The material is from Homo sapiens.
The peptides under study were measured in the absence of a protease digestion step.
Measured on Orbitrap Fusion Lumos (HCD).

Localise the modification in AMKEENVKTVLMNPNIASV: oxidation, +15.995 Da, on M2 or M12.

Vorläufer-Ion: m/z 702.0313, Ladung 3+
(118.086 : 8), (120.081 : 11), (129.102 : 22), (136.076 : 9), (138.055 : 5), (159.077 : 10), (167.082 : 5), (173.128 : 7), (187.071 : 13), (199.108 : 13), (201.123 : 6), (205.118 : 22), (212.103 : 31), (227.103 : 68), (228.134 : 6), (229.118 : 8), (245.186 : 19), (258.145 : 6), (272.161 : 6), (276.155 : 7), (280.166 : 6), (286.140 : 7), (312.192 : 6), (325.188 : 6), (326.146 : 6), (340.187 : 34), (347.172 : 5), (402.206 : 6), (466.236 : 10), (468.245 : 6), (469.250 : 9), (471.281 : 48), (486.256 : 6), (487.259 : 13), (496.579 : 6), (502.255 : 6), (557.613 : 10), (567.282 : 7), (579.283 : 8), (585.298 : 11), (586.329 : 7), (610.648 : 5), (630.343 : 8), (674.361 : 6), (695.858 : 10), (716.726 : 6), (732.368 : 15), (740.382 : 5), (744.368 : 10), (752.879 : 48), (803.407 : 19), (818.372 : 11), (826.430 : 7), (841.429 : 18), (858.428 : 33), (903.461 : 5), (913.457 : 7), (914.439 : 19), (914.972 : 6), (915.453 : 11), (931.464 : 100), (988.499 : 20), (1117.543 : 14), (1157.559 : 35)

The modification is placed on M2, which gives AM[+15.9949]KEENVKTVLMNPNIASV. ion(s): b3 at 347.172, b11^2+ at 630.343 and b7 at 818.372 | fits: M2 | does not fit: M12.

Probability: 98%
Ion assignments: {"118.086": "y1", "205.118": "y2", "276.155": "y3", "347.172": "b3", "818.372": "b7", "630.343": "b11^2+", "695.858": "b12^2+", "752.879": "b13^2+", "858.428": "b15^2+", "914.972": "b16^2+", "258.145": "y3-18", "486.256": "y5-17", "744.368": "b13-17^2+"}
Looks chimeric with: AGEKAQFAQPEIL, charge 2, m/z 701.37; its peaks: y2 245.186, y4 471.281, b6 585.298, b7 732.368, b8 803.407, b9 931.464, b11 1157.559